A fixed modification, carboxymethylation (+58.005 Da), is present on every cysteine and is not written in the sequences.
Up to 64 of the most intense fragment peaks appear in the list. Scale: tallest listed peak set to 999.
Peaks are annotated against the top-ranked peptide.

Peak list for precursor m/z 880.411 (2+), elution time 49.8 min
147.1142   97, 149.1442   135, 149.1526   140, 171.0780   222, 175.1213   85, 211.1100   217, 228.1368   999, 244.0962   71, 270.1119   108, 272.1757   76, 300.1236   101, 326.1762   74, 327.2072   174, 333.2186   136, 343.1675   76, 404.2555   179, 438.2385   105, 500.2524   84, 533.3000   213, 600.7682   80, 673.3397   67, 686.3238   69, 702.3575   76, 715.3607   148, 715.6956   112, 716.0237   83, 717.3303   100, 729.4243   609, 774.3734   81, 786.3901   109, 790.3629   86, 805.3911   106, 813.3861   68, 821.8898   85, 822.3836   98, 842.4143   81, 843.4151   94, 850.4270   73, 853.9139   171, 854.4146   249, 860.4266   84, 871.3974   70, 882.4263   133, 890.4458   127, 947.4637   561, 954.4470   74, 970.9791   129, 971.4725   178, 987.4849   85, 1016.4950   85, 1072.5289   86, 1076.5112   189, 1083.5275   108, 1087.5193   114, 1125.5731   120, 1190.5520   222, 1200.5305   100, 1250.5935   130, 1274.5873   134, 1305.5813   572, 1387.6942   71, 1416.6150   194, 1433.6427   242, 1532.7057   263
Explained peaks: 147.1142 is y1 +K, 333.2186 is y3 +SV, 404.2555 is y4 +A, 533.3000 is y5 +E, 729.4243 is y7 +PV, 890.4458 is y8 +C, 947.4637 is y9 +G, 1076.5112 is y10 +E, 1190.5520 is y11 +N, 1305.5813 is y12 +D, 1433.6427 is y13 +Q, 717.3303 is y13²⁺, 1532.7057 is y14 +V, 228.1368 is b2 +VQ, 327.2072 is b3 +V, 813.3861 is b7, 1416.6150 is y13-NH3, 821.8898 is y15-H2O²⁺, 822.3836 is y15-NH3²⁺, 211.1100 is b2-NH3, 438.2385 is b4-NH3, 244.0962 is int. QD, 326.1762 is int. PVE, 343.1675 is int. VQD
Likeliest peptide: VQVQDNEGCPVEASVK (99%)
Calculated mass: 1758.8094 Da
Explained intensity: 57%
Backbone bonds with an ion: 12 of 15
Precursor neutral mass: 1758.807 Da
Stretches of unproven order: V1-Q2, P10-V11, S14-V15

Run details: In terms of species, the sample is from Sus scrofa. Experimental condition: material: small intestinal submucosa; treatment: decellularized (commercial). enzyme=trypsin. The measurements were made on Orbitrap Fusion.